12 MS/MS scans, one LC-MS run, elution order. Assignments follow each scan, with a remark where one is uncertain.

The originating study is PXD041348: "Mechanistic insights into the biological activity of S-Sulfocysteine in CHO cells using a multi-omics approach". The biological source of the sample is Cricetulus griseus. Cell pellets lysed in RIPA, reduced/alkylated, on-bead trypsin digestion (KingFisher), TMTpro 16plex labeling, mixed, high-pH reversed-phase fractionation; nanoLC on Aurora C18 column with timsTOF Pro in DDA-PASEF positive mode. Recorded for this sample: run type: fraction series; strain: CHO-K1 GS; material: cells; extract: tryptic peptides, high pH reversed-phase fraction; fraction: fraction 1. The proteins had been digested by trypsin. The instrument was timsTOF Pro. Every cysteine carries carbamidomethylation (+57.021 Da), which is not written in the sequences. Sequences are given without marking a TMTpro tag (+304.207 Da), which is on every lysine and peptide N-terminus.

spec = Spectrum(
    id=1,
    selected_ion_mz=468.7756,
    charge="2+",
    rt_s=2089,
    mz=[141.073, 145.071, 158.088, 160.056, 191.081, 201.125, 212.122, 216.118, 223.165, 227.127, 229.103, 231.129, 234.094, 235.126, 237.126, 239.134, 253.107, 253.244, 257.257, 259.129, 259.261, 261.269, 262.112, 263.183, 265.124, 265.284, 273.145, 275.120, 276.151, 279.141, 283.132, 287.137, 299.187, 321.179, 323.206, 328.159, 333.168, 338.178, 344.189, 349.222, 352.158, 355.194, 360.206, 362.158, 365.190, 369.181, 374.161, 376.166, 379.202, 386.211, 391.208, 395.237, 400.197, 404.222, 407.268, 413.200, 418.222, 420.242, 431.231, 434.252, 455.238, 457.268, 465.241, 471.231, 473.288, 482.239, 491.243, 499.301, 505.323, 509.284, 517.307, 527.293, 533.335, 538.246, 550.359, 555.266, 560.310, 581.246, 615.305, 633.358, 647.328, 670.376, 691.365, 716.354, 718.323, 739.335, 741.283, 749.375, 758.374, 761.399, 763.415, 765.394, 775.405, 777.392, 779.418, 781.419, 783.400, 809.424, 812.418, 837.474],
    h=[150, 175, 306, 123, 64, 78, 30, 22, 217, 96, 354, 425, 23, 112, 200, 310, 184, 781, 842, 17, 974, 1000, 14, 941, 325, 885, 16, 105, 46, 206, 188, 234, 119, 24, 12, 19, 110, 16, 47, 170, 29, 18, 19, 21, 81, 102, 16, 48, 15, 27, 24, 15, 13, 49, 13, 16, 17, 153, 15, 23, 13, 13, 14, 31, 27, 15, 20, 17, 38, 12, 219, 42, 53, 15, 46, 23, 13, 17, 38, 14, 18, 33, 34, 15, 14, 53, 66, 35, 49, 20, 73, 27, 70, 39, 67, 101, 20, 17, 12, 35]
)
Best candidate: no peptide assigned

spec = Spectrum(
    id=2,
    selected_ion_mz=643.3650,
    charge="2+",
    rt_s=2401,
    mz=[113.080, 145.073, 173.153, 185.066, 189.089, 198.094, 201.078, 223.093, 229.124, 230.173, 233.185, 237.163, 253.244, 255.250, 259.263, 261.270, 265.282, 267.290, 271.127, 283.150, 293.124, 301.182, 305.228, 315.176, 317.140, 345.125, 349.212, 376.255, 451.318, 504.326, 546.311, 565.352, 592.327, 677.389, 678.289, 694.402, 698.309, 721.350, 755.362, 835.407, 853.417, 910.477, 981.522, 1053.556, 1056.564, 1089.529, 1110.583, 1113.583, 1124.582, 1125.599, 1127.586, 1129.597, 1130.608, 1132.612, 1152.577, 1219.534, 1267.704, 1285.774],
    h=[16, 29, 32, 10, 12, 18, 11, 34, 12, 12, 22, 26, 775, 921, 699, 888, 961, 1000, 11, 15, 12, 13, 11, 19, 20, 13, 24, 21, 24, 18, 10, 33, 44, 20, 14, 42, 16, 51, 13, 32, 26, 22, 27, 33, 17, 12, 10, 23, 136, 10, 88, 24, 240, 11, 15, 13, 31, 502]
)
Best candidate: ATDEGGK
Est. probability: 50%
Also possible: something else 50%
What each peak is: 451.318 y1, 592.327 b3, 694.402 y4, 835.407 b6, 910.477 y6

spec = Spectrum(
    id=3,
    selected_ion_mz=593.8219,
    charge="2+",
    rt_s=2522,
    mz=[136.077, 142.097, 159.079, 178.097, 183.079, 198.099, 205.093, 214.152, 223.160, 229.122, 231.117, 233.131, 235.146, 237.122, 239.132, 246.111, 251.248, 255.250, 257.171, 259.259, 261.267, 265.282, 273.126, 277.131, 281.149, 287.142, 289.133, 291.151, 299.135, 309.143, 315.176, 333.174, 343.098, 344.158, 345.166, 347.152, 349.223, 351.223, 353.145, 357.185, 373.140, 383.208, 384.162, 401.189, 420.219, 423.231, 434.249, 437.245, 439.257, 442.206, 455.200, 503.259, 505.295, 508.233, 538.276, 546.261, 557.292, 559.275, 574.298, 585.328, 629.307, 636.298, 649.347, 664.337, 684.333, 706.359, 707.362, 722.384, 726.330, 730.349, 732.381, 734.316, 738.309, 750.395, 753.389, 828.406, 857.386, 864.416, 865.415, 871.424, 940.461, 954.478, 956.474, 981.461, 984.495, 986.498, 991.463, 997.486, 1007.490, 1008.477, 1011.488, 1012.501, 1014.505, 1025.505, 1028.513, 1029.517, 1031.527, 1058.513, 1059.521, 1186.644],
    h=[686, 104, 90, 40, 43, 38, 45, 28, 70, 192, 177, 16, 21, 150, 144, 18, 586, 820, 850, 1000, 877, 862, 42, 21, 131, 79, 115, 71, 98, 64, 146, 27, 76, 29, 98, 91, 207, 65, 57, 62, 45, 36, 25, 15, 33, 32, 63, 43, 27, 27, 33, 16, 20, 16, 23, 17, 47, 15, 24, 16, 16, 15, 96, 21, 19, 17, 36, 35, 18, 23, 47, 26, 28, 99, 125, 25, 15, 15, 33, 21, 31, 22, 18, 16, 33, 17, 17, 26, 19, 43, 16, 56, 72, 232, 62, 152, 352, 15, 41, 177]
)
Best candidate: EASGTYVR
Est. probability: 35%
Also possible: something else 65%
What each peak is: 136.077 immonium Y, 420.219 y3-NH3, 437.245 y3, 505.295 b2, 649.347 b4, 664.337 y6-H2O, 732.381 b5-H2O, 750.395 b5, 753.389 y7, 1186.644 prec

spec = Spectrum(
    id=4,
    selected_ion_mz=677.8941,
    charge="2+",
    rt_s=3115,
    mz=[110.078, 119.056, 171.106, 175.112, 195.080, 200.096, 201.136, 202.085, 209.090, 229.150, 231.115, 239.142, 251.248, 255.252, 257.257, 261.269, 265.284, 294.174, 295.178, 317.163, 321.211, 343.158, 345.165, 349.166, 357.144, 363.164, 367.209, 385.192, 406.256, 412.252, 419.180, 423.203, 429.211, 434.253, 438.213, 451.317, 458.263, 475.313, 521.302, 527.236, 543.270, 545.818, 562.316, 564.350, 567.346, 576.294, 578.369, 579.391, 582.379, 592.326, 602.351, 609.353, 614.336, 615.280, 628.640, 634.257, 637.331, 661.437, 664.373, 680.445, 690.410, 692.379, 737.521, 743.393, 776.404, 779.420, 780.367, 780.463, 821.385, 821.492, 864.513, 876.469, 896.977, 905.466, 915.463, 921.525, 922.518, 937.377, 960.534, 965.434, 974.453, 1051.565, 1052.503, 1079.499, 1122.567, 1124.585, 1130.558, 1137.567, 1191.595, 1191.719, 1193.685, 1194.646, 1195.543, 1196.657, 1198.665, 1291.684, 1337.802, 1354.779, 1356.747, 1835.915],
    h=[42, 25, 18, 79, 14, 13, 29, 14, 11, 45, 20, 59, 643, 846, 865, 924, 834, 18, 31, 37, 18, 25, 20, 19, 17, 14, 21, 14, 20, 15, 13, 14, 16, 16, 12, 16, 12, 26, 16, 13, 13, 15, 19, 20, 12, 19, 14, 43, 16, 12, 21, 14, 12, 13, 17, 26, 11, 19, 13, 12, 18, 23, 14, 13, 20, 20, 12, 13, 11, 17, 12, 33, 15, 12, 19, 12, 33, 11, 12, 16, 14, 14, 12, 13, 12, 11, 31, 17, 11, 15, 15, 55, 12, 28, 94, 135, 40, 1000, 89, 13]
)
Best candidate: no reliable match

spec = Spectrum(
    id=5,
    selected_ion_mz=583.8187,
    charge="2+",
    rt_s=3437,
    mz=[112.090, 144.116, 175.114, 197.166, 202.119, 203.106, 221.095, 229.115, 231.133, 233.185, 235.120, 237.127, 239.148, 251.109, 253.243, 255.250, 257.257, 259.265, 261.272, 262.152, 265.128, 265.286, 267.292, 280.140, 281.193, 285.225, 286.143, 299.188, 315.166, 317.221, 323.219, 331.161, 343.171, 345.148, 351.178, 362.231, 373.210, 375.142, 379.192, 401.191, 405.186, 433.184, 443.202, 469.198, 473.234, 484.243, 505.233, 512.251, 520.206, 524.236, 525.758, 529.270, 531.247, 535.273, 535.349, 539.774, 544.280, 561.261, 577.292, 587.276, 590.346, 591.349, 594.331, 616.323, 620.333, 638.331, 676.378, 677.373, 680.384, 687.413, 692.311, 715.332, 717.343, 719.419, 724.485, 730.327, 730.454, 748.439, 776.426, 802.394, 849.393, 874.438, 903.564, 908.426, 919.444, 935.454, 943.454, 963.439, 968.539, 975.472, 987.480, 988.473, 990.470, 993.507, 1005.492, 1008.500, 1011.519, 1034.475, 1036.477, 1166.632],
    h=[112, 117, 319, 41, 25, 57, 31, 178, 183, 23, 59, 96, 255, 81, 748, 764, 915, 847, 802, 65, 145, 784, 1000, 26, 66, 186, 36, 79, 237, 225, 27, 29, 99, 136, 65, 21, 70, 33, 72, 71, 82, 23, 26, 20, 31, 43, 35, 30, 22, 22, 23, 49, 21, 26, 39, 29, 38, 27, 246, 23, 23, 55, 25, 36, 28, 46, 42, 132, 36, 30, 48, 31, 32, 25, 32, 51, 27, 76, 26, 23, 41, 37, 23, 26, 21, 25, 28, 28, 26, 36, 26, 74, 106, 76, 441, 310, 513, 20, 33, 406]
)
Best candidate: GLDSVESR
Est. probability: 55%
Also possible: something else 45%
What each peak is: 262.152 y2, 280.140 y5-H2O(2+), 362.231 b1, 473.234 y4-NH3, 577.292 y5, 590.346 b3, 677.373 b4, 692.311 y6, 1166.632 prec

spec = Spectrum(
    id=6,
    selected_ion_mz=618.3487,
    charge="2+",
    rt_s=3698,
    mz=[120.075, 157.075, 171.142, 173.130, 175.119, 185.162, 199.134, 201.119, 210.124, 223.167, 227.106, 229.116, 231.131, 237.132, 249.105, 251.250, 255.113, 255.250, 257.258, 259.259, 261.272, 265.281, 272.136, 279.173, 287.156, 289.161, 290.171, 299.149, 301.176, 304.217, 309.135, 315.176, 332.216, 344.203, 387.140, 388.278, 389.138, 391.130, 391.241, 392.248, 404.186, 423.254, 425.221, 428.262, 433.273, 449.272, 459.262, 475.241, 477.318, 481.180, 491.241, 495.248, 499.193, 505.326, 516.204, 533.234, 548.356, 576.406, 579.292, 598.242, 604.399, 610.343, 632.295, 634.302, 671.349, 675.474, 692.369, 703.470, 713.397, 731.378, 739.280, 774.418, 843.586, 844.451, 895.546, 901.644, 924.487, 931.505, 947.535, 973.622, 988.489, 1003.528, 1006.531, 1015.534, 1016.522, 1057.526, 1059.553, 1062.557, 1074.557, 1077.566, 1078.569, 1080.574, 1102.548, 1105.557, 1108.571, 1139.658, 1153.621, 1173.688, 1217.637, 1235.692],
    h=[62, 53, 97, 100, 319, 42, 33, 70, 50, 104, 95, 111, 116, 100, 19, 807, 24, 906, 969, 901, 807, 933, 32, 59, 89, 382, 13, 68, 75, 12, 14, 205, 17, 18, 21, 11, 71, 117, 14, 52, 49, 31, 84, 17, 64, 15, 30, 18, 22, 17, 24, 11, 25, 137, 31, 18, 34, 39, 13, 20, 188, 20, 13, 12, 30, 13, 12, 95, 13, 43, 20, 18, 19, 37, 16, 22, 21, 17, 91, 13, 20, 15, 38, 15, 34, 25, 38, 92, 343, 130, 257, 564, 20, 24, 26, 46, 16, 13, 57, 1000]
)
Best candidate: SIVVEDNR
Est. probability: 90%
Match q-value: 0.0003 | Residues whose order the peaks leave open: none
What each peak is: 175.119 y1, 272.136 y2-NH3, 289.161 y2, 392.248 b1, 404.186 y3, 505.326 b2, 516.204 y4-NH3, 533.234 y4, 576.406 a3, 604.399 b3, 632.295 y5, 675.474 a4, 703.470 b4, 731.378 y6, 844.451 y7, 947.535 b6, 1235.692 prec

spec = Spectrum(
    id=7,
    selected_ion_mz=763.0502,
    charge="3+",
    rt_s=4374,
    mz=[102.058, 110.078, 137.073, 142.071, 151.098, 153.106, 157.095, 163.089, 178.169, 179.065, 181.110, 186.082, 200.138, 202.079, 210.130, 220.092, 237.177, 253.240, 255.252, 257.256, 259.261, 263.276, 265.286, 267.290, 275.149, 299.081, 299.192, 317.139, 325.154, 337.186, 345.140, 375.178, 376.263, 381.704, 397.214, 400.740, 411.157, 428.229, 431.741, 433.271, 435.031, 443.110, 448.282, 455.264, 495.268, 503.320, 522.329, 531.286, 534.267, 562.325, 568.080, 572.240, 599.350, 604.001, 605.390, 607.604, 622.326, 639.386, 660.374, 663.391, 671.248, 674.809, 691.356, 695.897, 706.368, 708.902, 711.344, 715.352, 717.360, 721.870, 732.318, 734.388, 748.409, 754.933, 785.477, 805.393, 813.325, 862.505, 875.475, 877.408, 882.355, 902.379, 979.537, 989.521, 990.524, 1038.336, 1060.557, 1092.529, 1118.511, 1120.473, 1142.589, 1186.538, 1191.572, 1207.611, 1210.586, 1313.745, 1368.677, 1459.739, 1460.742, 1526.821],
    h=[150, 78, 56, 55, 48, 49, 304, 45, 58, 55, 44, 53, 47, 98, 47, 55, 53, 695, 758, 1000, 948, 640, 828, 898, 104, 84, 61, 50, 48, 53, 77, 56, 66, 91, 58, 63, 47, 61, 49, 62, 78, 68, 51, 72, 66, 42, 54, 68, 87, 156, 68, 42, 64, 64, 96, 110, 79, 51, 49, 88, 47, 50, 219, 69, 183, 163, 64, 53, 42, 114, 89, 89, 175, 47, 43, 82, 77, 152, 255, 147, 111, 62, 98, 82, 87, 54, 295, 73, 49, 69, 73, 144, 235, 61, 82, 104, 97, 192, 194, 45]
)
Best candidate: unidentified

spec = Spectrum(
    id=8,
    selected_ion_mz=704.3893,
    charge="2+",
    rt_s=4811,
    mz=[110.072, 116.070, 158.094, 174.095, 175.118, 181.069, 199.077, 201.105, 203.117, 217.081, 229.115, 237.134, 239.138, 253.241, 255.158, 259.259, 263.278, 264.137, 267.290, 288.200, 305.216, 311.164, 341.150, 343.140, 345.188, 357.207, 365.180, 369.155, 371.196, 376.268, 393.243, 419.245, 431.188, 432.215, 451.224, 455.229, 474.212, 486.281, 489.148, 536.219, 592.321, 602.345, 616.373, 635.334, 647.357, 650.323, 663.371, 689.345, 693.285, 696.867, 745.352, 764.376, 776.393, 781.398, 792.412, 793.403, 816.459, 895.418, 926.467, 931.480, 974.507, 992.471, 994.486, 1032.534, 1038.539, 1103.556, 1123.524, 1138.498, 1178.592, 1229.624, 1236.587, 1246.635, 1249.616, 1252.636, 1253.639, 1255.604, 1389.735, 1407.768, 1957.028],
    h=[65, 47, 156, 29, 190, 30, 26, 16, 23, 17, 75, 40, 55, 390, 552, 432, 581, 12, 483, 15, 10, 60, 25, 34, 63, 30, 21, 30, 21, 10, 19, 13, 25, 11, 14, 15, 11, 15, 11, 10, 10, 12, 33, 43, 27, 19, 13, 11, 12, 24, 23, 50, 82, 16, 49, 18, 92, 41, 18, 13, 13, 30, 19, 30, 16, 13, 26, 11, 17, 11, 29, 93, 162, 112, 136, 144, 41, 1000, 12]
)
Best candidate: unassigned

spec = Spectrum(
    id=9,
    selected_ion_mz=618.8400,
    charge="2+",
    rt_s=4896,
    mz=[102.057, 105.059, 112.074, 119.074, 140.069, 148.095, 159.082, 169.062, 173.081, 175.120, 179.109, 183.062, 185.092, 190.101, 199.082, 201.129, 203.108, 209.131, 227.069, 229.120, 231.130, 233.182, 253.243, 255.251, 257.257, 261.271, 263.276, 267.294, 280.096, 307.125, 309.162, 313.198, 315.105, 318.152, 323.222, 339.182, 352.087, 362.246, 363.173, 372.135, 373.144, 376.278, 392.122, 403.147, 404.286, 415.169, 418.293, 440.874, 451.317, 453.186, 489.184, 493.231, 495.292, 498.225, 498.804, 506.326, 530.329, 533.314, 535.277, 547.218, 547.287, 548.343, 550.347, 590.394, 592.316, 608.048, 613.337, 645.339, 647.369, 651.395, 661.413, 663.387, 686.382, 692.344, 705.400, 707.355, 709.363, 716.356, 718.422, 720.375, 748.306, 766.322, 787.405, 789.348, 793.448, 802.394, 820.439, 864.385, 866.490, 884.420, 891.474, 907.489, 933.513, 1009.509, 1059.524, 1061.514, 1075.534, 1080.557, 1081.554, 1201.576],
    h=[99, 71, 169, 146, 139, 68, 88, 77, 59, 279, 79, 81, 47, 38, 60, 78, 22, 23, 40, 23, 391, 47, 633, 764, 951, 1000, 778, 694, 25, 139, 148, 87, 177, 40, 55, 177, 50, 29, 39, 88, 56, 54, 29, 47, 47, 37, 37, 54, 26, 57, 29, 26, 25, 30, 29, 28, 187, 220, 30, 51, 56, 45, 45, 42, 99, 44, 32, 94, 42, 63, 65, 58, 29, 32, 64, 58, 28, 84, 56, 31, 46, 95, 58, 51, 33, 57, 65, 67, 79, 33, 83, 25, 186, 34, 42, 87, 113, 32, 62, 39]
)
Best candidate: SAEDLLER
Est. probability: 40%
Also possible: something else 60%
What each peak is: 175.120 y1, 530.329 y4, 592.316 b3, 707.355 b4, 820.439 b5, 933.513 b6

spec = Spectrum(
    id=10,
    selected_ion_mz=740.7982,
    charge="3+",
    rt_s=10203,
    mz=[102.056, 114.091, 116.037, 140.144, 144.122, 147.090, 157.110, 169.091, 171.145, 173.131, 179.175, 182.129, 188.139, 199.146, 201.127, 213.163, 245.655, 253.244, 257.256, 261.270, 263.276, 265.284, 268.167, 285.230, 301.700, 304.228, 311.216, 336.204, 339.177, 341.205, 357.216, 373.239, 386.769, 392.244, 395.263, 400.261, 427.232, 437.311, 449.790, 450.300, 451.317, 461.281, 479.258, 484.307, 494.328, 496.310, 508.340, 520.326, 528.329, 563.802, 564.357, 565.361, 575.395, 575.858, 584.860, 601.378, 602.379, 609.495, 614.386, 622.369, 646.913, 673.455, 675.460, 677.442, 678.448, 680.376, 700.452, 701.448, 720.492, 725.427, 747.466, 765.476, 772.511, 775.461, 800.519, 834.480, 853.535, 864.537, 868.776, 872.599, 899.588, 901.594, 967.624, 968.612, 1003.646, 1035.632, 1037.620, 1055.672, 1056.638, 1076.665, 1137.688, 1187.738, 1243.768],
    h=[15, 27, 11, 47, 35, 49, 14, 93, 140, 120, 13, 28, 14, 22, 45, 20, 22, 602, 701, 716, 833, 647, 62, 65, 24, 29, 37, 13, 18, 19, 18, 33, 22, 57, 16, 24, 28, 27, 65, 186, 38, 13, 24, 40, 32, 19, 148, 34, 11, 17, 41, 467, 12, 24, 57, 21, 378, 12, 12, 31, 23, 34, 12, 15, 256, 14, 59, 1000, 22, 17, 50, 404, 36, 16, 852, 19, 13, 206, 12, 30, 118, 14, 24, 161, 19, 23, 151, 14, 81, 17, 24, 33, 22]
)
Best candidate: unknown

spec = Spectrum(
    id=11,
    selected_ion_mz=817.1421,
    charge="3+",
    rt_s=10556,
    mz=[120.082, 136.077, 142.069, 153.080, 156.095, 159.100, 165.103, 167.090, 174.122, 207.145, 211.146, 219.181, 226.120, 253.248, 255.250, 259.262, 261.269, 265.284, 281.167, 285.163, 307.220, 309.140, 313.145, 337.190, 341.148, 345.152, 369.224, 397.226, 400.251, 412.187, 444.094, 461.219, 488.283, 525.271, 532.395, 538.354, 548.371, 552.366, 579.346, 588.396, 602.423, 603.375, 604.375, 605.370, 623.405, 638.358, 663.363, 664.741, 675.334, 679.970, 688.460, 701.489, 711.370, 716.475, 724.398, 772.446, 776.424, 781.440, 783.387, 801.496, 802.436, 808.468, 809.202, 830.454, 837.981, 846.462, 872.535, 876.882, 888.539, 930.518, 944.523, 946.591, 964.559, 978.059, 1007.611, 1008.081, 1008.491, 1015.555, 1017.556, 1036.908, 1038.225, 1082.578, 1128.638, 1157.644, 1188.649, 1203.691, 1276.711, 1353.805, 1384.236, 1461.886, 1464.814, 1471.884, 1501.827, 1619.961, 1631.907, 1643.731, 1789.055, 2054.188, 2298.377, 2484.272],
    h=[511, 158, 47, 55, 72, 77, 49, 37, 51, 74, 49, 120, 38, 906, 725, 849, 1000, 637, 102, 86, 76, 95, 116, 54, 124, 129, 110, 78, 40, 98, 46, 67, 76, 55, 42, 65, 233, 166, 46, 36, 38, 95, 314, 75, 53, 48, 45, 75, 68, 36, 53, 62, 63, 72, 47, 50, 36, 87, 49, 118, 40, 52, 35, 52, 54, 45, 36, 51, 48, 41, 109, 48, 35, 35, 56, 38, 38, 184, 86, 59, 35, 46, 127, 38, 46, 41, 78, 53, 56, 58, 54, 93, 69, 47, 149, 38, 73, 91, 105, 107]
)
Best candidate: unknown

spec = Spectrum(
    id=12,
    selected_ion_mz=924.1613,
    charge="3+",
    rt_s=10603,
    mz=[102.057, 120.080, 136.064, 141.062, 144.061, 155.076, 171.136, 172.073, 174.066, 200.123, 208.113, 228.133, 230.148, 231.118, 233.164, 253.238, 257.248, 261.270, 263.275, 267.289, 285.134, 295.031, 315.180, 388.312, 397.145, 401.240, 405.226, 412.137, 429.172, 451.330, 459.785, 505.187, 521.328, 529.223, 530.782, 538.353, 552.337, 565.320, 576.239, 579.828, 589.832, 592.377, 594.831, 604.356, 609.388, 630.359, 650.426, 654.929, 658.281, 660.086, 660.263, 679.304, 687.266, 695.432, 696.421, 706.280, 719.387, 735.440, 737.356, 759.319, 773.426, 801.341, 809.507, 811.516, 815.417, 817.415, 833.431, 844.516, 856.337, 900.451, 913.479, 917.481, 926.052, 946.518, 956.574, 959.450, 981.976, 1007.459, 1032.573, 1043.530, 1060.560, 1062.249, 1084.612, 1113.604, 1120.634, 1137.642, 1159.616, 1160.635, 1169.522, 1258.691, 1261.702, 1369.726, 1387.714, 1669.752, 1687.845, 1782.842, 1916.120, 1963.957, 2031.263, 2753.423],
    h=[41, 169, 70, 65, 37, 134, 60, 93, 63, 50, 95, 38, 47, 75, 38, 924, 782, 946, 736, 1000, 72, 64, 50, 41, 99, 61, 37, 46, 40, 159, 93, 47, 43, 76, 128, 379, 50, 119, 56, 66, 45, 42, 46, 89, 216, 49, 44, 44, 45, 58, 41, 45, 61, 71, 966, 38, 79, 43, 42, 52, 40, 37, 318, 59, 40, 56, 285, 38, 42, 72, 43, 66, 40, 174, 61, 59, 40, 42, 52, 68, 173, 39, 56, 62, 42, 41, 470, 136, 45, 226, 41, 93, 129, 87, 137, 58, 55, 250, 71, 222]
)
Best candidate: unknown
Some peaks fit a peptide that may have been co-isolated: LGEDNINVVEGNEQFISASK [z=3] - 538.353 y2, 609.388 y3, 696.421 y4, 719.387 b4, 809.507 y5, 833.431 b5, 946.518 b6, 956.574 y6, 1060.560 b7, 1258.691 b9, 1687.845 b13